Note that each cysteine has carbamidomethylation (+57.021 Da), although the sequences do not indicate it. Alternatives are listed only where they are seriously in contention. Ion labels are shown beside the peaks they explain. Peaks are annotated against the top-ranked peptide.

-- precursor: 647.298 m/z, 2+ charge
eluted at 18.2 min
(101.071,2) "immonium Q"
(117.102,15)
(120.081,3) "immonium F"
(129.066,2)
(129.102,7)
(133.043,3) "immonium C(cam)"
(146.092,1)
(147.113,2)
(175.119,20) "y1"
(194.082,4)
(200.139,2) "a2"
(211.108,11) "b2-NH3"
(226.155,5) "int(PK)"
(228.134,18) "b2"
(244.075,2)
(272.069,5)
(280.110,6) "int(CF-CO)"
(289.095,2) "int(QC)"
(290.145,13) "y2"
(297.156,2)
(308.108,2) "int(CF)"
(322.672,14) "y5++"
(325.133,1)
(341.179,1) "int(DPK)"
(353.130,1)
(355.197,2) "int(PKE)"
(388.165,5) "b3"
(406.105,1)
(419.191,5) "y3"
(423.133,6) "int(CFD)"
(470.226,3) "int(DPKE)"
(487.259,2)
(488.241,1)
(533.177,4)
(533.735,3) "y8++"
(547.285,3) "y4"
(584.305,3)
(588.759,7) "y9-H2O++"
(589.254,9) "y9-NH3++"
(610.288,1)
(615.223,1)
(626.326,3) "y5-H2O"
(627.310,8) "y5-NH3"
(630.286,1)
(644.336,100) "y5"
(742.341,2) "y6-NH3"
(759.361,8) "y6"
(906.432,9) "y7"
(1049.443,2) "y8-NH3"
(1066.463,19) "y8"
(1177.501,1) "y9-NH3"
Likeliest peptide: VQCFDPKEDR (0.99)
Chemical formula: C54H84N16O19S
Calculated monoisotopic mass: 1292.5819 Da
Order taken from the database: V1-Q2

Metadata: The sample: run type: standard. MS/MS fragmentation: HCD. These are synthetic peptides, not a digest.